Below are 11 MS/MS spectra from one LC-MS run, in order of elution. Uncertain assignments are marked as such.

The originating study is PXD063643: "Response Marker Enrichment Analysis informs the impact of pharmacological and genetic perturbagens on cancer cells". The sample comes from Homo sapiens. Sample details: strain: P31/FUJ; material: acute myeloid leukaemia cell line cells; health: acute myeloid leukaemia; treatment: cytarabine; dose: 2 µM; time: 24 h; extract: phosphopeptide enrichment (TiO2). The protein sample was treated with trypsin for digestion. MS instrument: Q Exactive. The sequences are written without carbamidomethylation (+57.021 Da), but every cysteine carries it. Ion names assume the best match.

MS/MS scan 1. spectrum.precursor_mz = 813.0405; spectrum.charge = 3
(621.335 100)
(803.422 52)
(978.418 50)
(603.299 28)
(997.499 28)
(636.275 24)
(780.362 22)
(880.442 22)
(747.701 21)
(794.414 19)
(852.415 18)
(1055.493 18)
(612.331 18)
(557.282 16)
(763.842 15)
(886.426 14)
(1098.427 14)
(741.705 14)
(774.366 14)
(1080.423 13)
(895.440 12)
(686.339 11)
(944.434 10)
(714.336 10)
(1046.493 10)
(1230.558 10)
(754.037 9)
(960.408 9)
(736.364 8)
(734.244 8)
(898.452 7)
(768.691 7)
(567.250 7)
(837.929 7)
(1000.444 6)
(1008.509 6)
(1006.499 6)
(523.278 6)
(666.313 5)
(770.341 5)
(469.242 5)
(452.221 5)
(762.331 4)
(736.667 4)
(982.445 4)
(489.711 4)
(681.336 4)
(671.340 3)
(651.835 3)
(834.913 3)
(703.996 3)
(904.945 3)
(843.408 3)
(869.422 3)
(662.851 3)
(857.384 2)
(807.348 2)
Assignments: 469.242 (int(PTQAA)); 489.711 (y8 2+); 603.299 (y5); 666.313 (b13 2+); 686.339 (y6-H3PO4); 807.348 (prec-NH3 3+); 880.442 (y8-H3PO4); 960.408 (y8-H2O); 978.418 (y8); 1008.509 (b11-H3PO4); 1046.493 (b20-H3PO4 2+); 1055.493 (y20-H3PO4 2+)
Leading candidate: TKPTQAAGPSS[+79.9663]PQKPPT[+79.9663]PEETK
P(correct): 0.55
Also possible: TKPT[+79.9663]QAAGPSSPQKPPT[+79.9663]PEETK, 0.15; TKPTQAAGPS[+79.9663]SPQKPPT[+79.9663]PEETK, 0.15; T[+79.9663]KPTQAAGPSSPQKPPT[+79.9663]PEETK, 0.05
Too few site-determining ions to place the modification firmly.

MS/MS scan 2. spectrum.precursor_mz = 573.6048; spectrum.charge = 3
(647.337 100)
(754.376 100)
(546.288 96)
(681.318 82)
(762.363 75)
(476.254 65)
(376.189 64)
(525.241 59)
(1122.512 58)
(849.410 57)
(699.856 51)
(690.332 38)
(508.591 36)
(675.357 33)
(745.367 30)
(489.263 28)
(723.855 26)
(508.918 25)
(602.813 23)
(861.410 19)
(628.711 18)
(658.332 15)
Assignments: 376.189 (y4); 489.263 (y5); 546.288 (y6); 647.337 (y7); 690.332 (y14-H3PO4 2+); 754.376 (y15-H3PO4 2+); 762.363 (y8); 849.410 (y9); 1122.512 (y12-H3PO4)
Leading candidate: IKEKGS[+79.9663]FSDTGLGDGK
P(correct): 0.85
Also possible: IKEKGSFS[+79.9663]DTGLGDGK, 0.15
Too few site-determining ions to place the modification firmly.

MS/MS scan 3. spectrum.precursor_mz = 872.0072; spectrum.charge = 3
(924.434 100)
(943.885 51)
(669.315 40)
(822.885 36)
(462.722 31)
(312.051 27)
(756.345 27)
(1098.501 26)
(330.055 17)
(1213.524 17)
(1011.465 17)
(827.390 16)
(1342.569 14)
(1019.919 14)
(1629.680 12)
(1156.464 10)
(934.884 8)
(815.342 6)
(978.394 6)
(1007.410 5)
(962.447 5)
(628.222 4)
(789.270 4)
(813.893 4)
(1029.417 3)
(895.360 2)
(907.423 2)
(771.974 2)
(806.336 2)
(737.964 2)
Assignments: 462.722 (y8 2+); 669.315 (y5); 756.345 (y6); 806.336 (y15-H2O 2+); 815.342 (y15 2+); 827.390 (y7); 895.360 (y16 2+); 924.434 (y8); 934.884 (y17-H2O 2+); 943.885 (y17 2+); 978.394 (y18-H3PO4 2+); 1011.465 (y9); 1098.501 (y10); 1213.524 (y11); 1342.569 (y12); 1629.680 (y15)
Leading candidate: VSTGDTS[+79.9663]PCGTEEDSSPASPMHER
P(correct): 0.95

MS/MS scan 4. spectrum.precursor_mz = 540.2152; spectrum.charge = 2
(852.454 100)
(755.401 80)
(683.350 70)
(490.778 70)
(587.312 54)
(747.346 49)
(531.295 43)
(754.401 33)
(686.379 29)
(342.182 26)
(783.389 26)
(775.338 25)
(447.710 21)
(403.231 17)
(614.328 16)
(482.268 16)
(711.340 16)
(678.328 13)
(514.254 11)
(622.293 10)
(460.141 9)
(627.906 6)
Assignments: 403.231 (y3); 447.710 (y7-H3PO4 2+); 514.254 (y4-NH3); 531.295 (y4); 614.328 (y5-CH4SO); 678.328 (y5); 747.346 (y6-H3PO4)
Leading candidate: SFS[+79.9663]M[+15.9949]QDLR
P(correct): 0.95

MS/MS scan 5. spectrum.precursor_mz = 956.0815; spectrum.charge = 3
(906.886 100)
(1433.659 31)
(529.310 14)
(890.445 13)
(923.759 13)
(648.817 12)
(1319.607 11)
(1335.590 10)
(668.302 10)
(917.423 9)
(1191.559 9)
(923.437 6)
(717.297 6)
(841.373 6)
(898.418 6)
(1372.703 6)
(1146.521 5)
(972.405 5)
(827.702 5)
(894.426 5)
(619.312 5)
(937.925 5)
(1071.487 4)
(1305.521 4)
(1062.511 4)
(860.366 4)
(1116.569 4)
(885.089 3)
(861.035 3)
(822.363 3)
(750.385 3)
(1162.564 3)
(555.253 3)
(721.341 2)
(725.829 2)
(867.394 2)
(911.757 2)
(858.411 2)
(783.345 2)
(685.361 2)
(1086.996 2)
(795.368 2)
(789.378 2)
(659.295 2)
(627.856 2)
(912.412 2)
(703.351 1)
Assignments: 529.310 (y5); 555.253 (y10-H3PO4 2+); 668.302 (y12-H3PO4 2+); 685.361 (y7-H3PO4); 717.297 (y12 2+); 750.385 (b7); 783.345 (y7); 789.378 (b8-H2O); 860.366 (y23 3+); 894.426 (b9); 923.437 (prec-H3PO4 3+); 937.925 (y17-H3PO4 2+); 1062.511 (b11); 1319.607 (b13); 1335.590 (y12-H3PO4); 1433.659 (b14)
Leading candidate: SSLPLDHGSPAQENPES[+79.9663]EKSS[+79.9663]PAVSR
P(correct): 0.75
Also possible: SSLPLDHGSPAQENPES[+79.9663]EKS[+79.9663]SPAVSR, 0.15
Too few site-determining ions to place the modification firmly.

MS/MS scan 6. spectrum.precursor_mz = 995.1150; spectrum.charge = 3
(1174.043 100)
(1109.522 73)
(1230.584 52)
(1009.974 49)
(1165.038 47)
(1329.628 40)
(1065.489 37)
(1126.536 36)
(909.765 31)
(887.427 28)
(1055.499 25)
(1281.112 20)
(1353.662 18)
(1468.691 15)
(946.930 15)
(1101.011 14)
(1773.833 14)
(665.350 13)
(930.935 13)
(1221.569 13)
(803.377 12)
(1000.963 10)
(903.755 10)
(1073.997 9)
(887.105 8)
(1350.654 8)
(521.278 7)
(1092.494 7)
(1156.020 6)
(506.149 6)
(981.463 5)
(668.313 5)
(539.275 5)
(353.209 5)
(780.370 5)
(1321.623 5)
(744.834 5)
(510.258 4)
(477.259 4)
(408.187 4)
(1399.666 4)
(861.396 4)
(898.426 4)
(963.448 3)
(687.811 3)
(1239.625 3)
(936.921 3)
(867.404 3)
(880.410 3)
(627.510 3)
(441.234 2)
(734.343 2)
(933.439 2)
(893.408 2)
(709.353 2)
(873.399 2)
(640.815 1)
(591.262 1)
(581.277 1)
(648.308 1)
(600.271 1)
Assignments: 441.234 (int(PTIE)); 539.275 (b6-H3PO4); 648.308 (int(PAHDNI)); 665.350 (y6); 780.370 (y7); 803.377 (y14 2+); 880.410 (b18-H3PO4 2+); 887.427 (y16 2+); 930.935 (y17 2+); 981.463 (y18 2+); 1000.963 (y19-H2O 2+); 1009.974 (y19 2+); 1055.499 (y9); 1065.489 (y20-NH3 2+); 1073.997 (y20 2+); 1101.011 (y21-NH3 2+); 1109.522 (y21 2+); 1126.536 (y10); 1165.038 (y22-H2O 2+); 1174.043 (y22 2+); 1221.569 (y23-H2O 2+); 1230.584 (y23 2+); 1239.625 (y11); 1281.112 (y24 2+); 1329.628 (y25 2+); 1353.662 (y12); 1399.666 (y27-H3PO4 2+); 1468.691 (y13); 1773.833 (y16)
Leading candidate: SAS[+79.9663]PTIEAQGTSPAHDNIAFQDSTSKDK
P(correct): 0.85
Also possible: S[+79.9663]ASPTIEAQGTSPAHDNIAFQDSTSKDK, 0.10
Too few site-determining ions to place the modification firmly.

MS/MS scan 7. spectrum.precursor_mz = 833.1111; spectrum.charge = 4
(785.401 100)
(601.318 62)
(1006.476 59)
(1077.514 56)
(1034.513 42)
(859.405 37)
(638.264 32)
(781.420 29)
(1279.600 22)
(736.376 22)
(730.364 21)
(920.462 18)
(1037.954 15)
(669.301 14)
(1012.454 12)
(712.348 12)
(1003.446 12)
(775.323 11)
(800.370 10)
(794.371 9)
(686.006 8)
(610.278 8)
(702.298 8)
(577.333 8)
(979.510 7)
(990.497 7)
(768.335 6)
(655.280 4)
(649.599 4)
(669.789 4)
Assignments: 601.318 (y5); 610.278 (a5); 638.264 (b5); 655.280 (b17 3+); 712.348 (y6-H2O); 730.364 (y6); 775.323 (b21 3+); 859.405 (y7); 1006.476 (y8); 1012.454 (b19-H3PO4 2+); 1077.514 (y9)
Leading candidate: HFSEHPS[+79.9663]TSKMNAQETATGMAFEEPIDEK
P(correct): 0.25
Also possible: HFSEHPSTS[+79.9663]KMNAQETATGMAFEEPIDEK, 0.20; HFSEHPSTSKMNAQET[+79.9663]ATGMAFEEPIDEK, 0.15; HFSEHPSTSKMNAQETAT[+79.9663]GMAFEEPIDEK, 0.15
Too few site-determining ions to place the modification firmly.

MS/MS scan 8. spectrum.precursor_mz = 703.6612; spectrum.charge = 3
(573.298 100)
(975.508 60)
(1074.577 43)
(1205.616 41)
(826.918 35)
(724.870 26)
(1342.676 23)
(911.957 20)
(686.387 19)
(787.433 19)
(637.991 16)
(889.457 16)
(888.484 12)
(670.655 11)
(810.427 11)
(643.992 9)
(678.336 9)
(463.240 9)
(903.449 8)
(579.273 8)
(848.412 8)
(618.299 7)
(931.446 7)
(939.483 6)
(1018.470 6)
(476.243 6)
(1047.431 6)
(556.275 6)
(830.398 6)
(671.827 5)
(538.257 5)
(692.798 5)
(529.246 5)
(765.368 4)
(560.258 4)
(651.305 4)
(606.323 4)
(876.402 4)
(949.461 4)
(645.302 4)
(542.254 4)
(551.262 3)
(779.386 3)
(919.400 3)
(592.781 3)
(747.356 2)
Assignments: 476.243 (y4); 556.275 (y5-NH3); 573.298 (y5); 579.273 (int(PNVHM)); 678.336 (int(PNVHMV)); 686.387 (y6); 787.433 (y7); 826.918 (y15 2+); 888.484 (y8); 911.957 (y17-H3PO4 2+); 975.508 (y9); 1074.577 (y10); 1205.616 (y11); 1342.676 (y12)
Leading candidate: STST[+79.9663]PNVHMVSTTLPVDSR
P(correct): 0.70
Also possible: STS[+79.9663]TPNVHMVSTTLPVDSR, 0.25
Too few site-determining ions to place the modification firmly.

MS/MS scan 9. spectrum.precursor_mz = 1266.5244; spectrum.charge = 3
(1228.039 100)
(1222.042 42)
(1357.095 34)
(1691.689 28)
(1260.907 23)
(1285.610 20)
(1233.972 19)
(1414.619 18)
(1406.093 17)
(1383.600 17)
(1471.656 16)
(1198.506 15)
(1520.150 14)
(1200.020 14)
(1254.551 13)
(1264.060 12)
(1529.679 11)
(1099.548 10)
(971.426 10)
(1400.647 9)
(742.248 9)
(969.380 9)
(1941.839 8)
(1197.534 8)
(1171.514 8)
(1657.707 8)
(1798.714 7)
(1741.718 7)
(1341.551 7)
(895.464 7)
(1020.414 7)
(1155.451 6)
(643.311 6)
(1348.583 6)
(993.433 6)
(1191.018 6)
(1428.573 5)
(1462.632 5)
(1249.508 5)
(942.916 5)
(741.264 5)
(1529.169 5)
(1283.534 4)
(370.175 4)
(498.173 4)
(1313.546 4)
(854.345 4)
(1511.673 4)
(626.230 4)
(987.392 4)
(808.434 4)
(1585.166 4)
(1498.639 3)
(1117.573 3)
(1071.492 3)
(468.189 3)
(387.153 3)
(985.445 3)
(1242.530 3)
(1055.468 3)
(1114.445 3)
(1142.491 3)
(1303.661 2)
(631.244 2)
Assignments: 387.153 (b3); 468.189 (y4); 631.244 (y5); 643.311 (y12-H3PO4 2+); 741.264 (b6-H2O); 742.248 (b6-NH3); 808.434 (y7-H3PO4); 854.345 (b7-H2O); 895.464 (y8-H3PO4); 942.916 (y17-H3PO4 2+); 969.380 (b8-H2O); 971.426 (y18-H3PO4 2+); 987.392 (b8); 993.433 (y8); 1020.414 (y18 2+); 1099.548 (y10-H3PO4); 1155.451 (b10-H2O); 1171.514 (y22-H3PO4 2+); 1197.534 (y10); 1200.020 (y23-H3PO4 2+); 1264.060 (y24-H3PO4 2+); 1283.534 (b11-H2O); 1285.610 (y12-H3PO4); 1341.551 (b12-NH3); 1357.095 (y26-H3PO4 2+); 1383.600 (y12); 1400.647 (y13-H3PO4); 1406.093 (y26 2+); 1414.619 (y27-H3PO4 2+); 1498.639 (y13); 1520.150 (y28 2+); 1529.679 (y14-H3PO4); 1741.718 (b16-NH3); 1798.714 (b17-NH3); 1941.839 (y18-H3PO4)
Leading candidate: QEEEQDLDGEKGPSSEGPEEEDGEGFSFKYS[+79.9663]PGK
P(correct): 0.98

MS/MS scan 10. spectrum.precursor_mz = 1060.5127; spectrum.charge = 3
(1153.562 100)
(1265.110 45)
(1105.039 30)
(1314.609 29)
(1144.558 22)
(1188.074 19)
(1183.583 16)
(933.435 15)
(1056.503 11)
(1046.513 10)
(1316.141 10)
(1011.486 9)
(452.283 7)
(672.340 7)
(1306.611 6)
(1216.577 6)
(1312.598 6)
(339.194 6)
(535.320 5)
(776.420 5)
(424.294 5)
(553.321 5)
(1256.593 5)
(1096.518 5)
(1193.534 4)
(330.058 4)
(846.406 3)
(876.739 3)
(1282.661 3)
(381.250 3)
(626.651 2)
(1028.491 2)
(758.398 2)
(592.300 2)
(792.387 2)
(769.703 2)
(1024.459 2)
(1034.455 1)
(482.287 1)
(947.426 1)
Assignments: 381.250 (int(PGLI)); 452.283 (b5); 535.320 (b6-H2O); 592.300 (y11 2+); 672.340 (y6); 776.420 (b9-H3PO4); 846.406 (y8); 933.435 (y9); 1028.491 (y10-H2O); 1046.513 (y10); 1056.503 (y19 2+); 1096.518 (y20-NH3 2+); 1105.039 (y20 2+); 1144.558 (y21-H2O 2+); 1153.562 (y21 2+); 1183.583 (y11); 1188.074 (y22-H3PO4 2+); 1216.577 (y23-H3PO4 2+); 1256.593 (y23-H2O 2+); 1265.110 (y24-H3PO4 2+); 1282.661 (y12)
Leading candidate: APGLITPGS[+79.9663]PPPAQQNQYVHISSSPQNTGR
P(correct): 0.90

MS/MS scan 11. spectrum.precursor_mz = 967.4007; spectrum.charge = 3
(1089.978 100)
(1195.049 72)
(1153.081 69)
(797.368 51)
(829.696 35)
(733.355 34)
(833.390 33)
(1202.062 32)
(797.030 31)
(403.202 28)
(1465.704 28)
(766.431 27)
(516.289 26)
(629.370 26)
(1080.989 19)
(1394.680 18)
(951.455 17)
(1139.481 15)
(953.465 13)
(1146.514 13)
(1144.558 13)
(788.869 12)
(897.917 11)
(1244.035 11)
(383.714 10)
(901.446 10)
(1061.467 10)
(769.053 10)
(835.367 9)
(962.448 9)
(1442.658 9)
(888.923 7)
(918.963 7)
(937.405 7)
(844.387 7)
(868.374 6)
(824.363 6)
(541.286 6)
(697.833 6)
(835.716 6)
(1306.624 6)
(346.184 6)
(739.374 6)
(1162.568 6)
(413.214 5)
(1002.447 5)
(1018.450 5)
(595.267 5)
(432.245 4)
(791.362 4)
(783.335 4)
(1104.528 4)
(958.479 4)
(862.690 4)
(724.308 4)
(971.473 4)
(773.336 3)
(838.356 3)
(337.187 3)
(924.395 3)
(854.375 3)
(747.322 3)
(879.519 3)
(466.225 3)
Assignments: 346.184 (y4); 383.714 (y8 2+); 403.202 (y5); 516.289 (y6); 541.286 (y11 2+); 629.370 (y7); 697.833 (y14-H3PO4 2+); 733.355 (y15-H3PO4 2+); 766.431 (y8); 773.336 (y15-H2O 2+); 833.390 (y17-H3PO4 2+); 838.356 (y16-NH3 2+); 879.519 (y9); 897.917 (y18-H3PO4 2+); 962.448 (y19-H3PO4 2+); 1244.035 (y24-H3PO4 2+); 1394.680 (y14-H3PO4); 1465.704 (y15-H3PO4)
Leading candidate: SLDPLGS[+79.9663]EEEAEAS[+79.9663]EDDSLHLLGGGGR
P(correct): 0.50
Also possible: S[+79.9663]LDPLGSEEEAEAS[+79.9663]EDDSLHLLGGGGR, 0.35; SLDPLGS[+79.9663]EEEAEASEDDS[+79.9663]LHLLGGGGR, 0.05; S[+79.9663]LDPLGSEEEAEASEDDS[+79.9663]LHLLGGGGR, 0.05
Too few site-determining ions to place the modification firmly.